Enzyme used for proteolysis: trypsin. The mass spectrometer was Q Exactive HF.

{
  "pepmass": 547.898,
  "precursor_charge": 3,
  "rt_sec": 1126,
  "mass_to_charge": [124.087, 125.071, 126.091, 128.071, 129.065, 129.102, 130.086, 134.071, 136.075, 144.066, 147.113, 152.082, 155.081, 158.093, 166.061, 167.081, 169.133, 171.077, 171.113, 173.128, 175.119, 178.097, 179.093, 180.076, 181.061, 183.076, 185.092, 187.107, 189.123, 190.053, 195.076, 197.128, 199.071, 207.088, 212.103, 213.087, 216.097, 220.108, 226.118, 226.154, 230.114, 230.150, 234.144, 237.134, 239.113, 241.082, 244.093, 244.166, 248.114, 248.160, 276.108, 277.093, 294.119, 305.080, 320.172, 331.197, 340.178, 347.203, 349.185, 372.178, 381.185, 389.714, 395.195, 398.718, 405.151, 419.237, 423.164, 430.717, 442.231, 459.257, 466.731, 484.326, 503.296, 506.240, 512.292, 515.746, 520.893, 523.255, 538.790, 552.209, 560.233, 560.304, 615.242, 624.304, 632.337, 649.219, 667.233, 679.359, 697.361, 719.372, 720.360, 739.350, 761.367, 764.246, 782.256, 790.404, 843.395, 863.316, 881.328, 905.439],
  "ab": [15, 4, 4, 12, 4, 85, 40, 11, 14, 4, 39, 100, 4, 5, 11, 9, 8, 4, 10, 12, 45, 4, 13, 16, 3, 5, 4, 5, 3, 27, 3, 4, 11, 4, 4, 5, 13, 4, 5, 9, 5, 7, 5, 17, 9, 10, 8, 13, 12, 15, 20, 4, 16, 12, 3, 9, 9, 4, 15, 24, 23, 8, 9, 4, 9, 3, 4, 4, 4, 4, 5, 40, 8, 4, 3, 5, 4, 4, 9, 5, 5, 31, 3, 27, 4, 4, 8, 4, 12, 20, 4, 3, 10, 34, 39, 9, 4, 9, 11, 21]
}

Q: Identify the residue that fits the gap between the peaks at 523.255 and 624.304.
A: The gap equals 101.049 and corresponds to threonine (T), which has a residue mass of 101.048.

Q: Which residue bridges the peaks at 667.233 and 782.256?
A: Observed difference: 115.023. Matching residue: aspartate (D). Residue mass: 115.027.

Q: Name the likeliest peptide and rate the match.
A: [+42.0106]-HNEEDDVHTQM[+15.9949]TK (good, 90%)

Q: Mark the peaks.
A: 147.113 y1, 248.160 y2, 395.195 y3, 523.255 y4, 624.304 y5, 761.367 y6, 381.185 y6^2, 430.717 y7^2, 180.076 b1, 294.119 b2, 423.164 b3, 552.209 b4, 667.233 b5, 782.256 b6, 881.328 b7, 129.102 y1-H2O, 130.086 y1-NH3, 230.150 y2-H2O, 331.197 y3-CH4SO, 459.257 y4-CH4SO, 560.304 y5-CH4SO, 697.361 y6-CH4SO, 349.185 y6-CH4SO^2, 372.178 y6-H2O^2, 843.395 y7-NH3, 398.718 y7-CH4SO^2, 276.108 b2-H2O, 277.093 b2-NH3, 405.151 b3-H2O, 649.219 b5-H2O, 764.246 b6-H2O, 863.316 b7-H2O, 615.242 b10-H2O^2, 152.082 a1

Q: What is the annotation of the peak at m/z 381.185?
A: That peak, m/z 381.185, is y6^2: the last 6 residues (HTQMTK), charge 2+.